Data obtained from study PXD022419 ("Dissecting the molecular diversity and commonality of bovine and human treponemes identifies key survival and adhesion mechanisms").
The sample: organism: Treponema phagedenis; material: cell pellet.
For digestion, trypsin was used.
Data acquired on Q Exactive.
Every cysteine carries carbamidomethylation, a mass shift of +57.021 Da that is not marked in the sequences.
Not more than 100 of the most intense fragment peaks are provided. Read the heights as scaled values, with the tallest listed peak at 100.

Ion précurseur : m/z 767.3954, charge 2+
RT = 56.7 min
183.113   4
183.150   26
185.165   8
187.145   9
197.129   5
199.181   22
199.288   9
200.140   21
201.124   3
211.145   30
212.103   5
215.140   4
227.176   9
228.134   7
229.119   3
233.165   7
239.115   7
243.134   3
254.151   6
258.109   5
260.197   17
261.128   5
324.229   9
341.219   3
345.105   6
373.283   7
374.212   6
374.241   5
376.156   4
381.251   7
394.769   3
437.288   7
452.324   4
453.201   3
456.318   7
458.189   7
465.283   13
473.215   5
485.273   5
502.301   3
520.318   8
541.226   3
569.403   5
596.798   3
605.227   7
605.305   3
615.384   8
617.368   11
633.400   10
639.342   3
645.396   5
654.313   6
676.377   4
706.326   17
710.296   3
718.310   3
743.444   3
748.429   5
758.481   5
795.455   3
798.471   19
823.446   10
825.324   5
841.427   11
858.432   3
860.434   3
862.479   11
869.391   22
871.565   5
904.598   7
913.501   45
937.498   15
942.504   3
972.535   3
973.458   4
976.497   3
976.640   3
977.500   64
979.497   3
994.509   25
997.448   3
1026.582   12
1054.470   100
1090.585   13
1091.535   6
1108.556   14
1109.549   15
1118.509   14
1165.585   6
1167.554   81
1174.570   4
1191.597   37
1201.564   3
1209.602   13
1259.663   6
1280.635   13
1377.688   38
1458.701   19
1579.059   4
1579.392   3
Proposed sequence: GVPLLGQYSEDDLK
ID confidence: secure, 99%
Molecular formula: C68H108N16O24 | Precursor error: +2.6 ppm | Matched intensity: 29% | Bonds covered: 8 of 13 | Protein: Uncharacterized protein (FUT82_06750, A0A0B7GW28) | Residues: 310-323 | Neutral mass: 1532.776 Da | Order not fixed by the main ion series: G1-V2, S9-D12, L13-K14
Peak assignments:
m/z 1054.470: y9
m/z 1167.554: y10
m/z 1377.688: y12
m/z 869.391: y7
m/z 260.197: y2
m/z 706.326: y6
m/z 1280.635: y11
m/z 324.229: PLL internal
m/z 381.251: PLLG internal
m/z 254.151: b3
m/z 997.448: y8
Probable second peptide in the scan: NILEAEGISGIEVDHTDLSSAK (3+, m/z 766.72): b2 228.134, b3 341.219, y8 858.432, y9 973.458, y11 1201.564, y14 1458.701